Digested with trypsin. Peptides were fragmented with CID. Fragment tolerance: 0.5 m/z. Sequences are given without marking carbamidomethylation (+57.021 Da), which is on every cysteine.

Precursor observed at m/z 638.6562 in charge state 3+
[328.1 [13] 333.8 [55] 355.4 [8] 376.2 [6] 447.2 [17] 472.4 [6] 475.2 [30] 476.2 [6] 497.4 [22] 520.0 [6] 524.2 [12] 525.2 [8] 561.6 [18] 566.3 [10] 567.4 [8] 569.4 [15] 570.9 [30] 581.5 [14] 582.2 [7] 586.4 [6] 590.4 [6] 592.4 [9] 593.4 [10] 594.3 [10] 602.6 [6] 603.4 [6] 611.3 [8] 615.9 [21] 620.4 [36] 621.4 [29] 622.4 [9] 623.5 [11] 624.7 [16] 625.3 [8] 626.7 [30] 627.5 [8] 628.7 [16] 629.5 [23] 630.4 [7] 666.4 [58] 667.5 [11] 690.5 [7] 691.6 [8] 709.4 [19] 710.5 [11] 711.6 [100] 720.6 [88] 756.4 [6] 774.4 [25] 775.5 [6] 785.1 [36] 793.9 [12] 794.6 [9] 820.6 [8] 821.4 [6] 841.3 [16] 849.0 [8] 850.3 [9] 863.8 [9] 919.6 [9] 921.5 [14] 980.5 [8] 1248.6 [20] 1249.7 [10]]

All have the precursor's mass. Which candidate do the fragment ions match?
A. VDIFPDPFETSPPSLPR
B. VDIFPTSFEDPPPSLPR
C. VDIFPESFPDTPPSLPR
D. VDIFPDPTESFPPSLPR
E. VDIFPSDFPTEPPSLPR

Option E. The b and y ions that match come to 11 for A, 11 for B, 10 for C, 11 for D and 15 for E.

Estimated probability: 0.99
Fragment ions:
y4: 472.4
y5: 569.4
y6: 666.4
y6++: 333.8
y9++: 497.4
y10++: 570.9
y11++: 628.7
y13++: 720.6
y14++: 793.9
b3: 328.1
b4: 475.2
b7: 774.4
b8: 921.5
b11: 1248.6
y13-H2O++: 711.6
y14-H2O++: 785.1
b11-H2O++: 615.9
b4 M+1: 476.2
y6 M+1: 667.5
b7 M+1: 775.5
b11 M+1: 1249.7